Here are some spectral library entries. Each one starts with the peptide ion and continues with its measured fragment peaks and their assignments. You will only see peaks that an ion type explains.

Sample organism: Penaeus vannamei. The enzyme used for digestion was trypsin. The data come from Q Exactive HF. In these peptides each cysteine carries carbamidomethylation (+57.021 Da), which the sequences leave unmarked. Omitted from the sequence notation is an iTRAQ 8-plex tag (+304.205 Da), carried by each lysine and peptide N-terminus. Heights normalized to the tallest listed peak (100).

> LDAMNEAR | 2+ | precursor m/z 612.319
- (102.055,10) = imm E
- (158.092,15) = y1-NH3
- (175.119,79) = y1
- (229.129,10) = y2-NH3
- (246.156,97) = y2
- (390.297,10) = a1
- (418.292,86) = b1
- (533.322,51) = b2
- (604.351,19) = b3
- (620.281,10) = y5
- (691.316,100) = y6
- (735.395,11) = b4
- (806.344,44) = y7
- (849.432,13) = b5
- (978.471,20) = b6
Estimated probability: 0.99

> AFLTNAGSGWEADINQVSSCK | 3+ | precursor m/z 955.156
- (159.091,95) = imm W
- (243.108,25) = internal NAG
- (342.178,10) = internal NQV
- (376.245,49) = b1
- (451.315,51) = y1
- (523.315,33) = b2
- (611.349,24) = y2
- (636.403,31) = b3
- (698.376,28) = y3
- (719.439,12) = b4-H2O
- (737.448,18) = b4
- (785.410,100) = y4
- (851.497,26) = b5
- (884.479,36) = y5
- (922.527,38) = b6
- (979.559,16) = b7
- (1066.578,19) = b8
- (1105.579,10) = b9-H2O
- (1123.599,35) = b9
- (1126.582,25) = y7
- (1309.672,14) = b10
- (1438.721,15) = b11
Estimated probability: 0.99

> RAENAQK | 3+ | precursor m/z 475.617
- (101.071,29) = imm Q
- (112.087,14) = imm R-NH3
- (231.159,15) = b1 2+
- (305.210,41) = tag ion
- (331.199,41) = b3 2+
- (379.709,16) = b4-NH3 2+
- (388.220,42) = b4 2+
- (423.740,31) = b5 2+
- (451.317,100) = y1
- (469.615,28) = precursor-H2O 3+
- (469.946,68) = precursor-NH3 3+
- (473.772,49) = y6-H2O 2+
- (487.771,57) = b6 2+
- (562.342,25) = y2-NH3
- (579.383,20) = y2
- (644.366,11) = b3-NH3
- (758.406,21) = b4-NH3
- (775.427,17) = b4
- (846.477,23) = b5
- (974.524,18) = b6
Estimated probability: 0.90